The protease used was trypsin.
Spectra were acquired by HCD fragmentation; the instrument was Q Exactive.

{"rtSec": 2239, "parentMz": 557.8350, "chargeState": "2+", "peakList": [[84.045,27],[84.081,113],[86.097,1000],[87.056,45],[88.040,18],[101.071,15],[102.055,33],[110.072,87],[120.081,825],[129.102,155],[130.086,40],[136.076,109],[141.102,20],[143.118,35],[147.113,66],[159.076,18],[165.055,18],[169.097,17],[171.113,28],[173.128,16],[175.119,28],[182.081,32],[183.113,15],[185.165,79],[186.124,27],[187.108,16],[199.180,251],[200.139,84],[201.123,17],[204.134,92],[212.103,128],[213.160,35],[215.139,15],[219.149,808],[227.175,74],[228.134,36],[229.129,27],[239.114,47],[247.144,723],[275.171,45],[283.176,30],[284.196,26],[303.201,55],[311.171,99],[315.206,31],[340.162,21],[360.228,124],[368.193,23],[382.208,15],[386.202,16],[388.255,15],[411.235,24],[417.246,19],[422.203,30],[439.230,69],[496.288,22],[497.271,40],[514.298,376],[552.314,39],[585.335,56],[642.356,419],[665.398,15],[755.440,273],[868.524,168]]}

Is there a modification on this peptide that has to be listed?
No, none.

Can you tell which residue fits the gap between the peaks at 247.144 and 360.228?
The gap comes to 113.084. The residue that fits is leucine or isoleucine (L/I), residue mass 113.084.

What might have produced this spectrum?
  FVIIGAPNVGK - 99%

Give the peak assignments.
84.081: imm. K-NH3 | 86.097: imm. L/I | 87.056: imm. N | 120.081: imm. F | 129.102: y1-H2O | 130.086: y1-NH3 | 141.102: int(AP-CO) | 143.118: int(IG-CO) | 147.113: y1 | 169.097: int(AP) | 171.113: int(IG) | 185.165: int(VI-CO) | 186.124: y2-H2O | 187.108: y2-NH3 | 199.180: int(II-CO) | 204.134: y2 | 212.103: int(PN) | 213.160: int(VI) | 219.149: a2 | 227.175: int(II) | 247.144: b2 | 284.196: int(IIG) | 303.201: y3 | 311.171: int(PNV) | 340.162: int(GAPN) | 360.228: b3 | 368.193: int(PNVG) | 382.208: int(APNV) | 417.246: y4 | 497.271: y5-NH3 | 514.298: y5 | 585.335: y6 | 642.356: y7 | 755.440: y8 | 868.524: y9

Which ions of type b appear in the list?
b2 and b3.

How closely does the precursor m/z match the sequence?
Error in ppm: +0.7 (calculated m/z 557.8346).

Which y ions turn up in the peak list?
y1, y2, y3, y4, y5, y6, y7, y8 and y9.